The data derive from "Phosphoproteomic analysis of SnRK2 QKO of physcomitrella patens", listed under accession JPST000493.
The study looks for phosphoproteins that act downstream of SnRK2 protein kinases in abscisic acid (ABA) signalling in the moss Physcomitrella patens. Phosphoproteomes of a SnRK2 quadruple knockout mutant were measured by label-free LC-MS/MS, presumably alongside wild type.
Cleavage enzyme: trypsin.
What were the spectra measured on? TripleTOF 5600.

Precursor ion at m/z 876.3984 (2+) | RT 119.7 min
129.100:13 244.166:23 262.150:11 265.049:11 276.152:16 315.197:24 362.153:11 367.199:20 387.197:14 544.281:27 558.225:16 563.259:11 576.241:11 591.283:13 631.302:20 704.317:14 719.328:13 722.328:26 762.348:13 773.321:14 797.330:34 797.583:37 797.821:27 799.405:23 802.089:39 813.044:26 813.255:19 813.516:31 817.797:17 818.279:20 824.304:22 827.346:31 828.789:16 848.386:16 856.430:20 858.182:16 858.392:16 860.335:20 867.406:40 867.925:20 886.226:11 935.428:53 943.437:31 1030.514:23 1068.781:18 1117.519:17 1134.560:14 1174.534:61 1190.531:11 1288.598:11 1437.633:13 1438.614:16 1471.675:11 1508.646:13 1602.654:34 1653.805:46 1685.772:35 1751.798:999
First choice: LPSS[Phospho]LGSSSGPASGGDAPK
Match probability: 55%
Next best: LPS[Phospho]SLGSSSGPASGGDAPK, 40%
Neutral mass: 1750.782 Da
Matched peaks (best match): 1751.798 [p], 1174.534 [y14], 867.406 [p-18(2+)], 943.437 [y11], 544.281 [y6], 722.328 [y17-98(2+)], 315.197 [y3], 799.405 [y9], 244.166 [y2], 631.302 [y7], 856.430 [y10], 367.199 [b4-98], 1117.519 [y13], 1508.646 [b17], 1190.531 [b13-18]